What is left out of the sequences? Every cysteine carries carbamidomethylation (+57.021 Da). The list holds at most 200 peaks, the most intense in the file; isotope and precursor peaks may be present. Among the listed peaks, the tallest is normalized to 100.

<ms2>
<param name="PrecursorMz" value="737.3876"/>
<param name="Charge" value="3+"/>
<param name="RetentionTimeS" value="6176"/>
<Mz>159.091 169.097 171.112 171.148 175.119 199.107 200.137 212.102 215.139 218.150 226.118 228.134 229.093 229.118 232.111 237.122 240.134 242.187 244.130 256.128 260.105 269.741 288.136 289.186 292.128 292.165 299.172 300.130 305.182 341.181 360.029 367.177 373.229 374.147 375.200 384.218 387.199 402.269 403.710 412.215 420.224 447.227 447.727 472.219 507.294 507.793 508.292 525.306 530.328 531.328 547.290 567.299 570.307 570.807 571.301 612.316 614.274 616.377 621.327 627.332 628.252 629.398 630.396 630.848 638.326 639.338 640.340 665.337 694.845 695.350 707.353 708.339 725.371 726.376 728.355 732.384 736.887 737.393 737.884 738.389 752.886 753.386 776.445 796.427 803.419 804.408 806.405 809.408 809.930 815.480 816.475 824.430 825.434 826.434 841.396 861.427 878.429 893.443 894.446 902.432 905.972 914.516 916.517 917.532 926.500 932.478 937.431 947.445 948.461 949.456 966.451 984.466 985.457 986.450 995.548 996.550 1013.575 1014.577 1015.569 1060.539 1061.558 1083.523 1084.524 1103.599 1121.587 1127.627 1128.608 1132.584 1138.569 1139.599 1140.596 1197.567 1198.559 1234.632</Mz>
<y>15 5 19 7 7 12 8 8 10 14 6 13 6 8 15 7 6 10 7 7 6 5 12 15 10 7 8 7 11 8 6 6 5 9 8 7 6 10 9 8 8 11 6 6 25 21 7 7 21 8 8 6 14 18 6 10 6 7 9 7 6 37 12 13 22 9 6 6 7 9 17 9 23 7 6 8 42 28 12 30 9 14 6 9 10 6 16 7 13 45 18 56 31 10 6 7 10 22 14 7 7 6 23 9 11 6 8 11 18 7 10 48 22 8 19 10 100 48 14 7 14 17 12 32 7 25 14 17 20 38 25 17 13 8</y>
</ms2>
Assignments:
mz,ion
159.09,Imm-W
171.11,internal PT-CO
199.11,internal PT
212.10,internal NP
218.15,y2
228.13,internal VQ
232.11,internal VC-CO
260.11,internal VC
288.14,internal TW
289.19,y3
292.13,internal YQ
292.17,b2
374.15,internal CVN
387.20,internal TWV
402.27,y4
403.71,b7-H2O++
420.22,b3
507.29,y9++
507.79,y9++ isotope
508.29,y9++ 2nd isotope
530.33,y5
531.33,y5 isotope
567.30,b4
612.32,internal PTWVQ
629.40,y6
630.40,y6 isotope
638.33,b5
707.35,b6-H2O
708.34,b6-NH3
725.37,b6
726.38,b6 isotope
806.41,b7-H2O
815.48,y7
824.43,b7
825.43,b7 isotope
826.43,b7 2nd isotope
916.52,y8
966.45,b8-H2O
984.47,b8
995.55,y9-H2O
996.55,y9-H2O isotope
1013.58,y9
1014.58,y9 isotope
1083.52,b9
1084.52,b9 isotope
1127.63,y10
1197.57,b10
Proposed sequence: KYQFASVCVNPTWVQLAAK [99%]
Mods: only the fixed ones
Precursor mass error: +2.5 ppm
Matched intensity: 49%
Cleavages seen: 16 of 18
Protein match: Deoxyribose-phosphate aldolase (deoC, A0ABM5M2S3)
Protein positions: 29-47
Taxon: Bacillus atrophaeus
Precursor neutral mass: 2209.141 Da

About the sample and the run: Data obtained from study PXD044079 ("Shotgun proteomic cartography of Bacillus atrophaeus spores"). Sample source (organism): Bacillus atrophaeus ATCC 9372. Protease used: trypsin. Spectra from Q Exactive HF.